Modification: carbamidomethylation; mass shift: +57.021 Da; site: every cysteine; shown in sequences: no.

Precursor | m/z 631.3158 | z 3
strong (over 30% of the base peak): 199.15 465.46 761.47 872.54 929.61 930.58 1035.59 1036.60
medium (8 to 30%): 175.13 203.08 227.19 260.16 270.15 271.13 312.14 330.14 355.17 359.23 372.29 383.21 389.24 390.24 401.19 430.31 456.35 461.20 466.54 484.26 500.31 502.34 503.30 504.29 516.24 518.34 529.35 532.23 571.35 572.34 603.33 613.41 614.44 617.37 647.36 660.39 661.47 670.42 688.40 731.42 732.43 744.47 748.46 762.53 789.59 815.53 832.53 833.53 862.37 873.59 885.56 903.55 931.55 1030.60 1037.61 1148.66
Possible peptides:
  AMEEAAQMTPATMVAVLK	0.99
Theoretical neutral mass: 1890.9253 Da | Precursor error: +0.1 ppm | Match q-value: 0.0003 | Precursor neutral mass: 1890.926 Da | Residues the ladder does not order: A1-M2, L17-K18
Assignments: y9 at 929.61, y9^2+ at 465.46, y9 M+1 at 930.58, y7 at 761.47, a2 at 175.13, b7 at 731.42, b6 at 603.33, y8 at 832.53, y6 at 660.39, b2 at 203.08, y7 M+1 at 762.53, y5 at 529.35, y7-NH3 at 744.47, b7 M+1 at 732.43, b5 at 532.23, y8-NH3 at 815.53, y10 at 1030.60, y4 at 430.31, b8 at 862.37, y2 at 260.16, y8 M+1 at 833.53, y3 at 359.23, b4 at 461.20, y6 M+1 at 661.47

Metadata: Cleaved with trypsin. MS/MS on Orbitrap Fusion Lumos, fragmentation by HCD. Expect fragment mass errors of up to 0.5 m/z.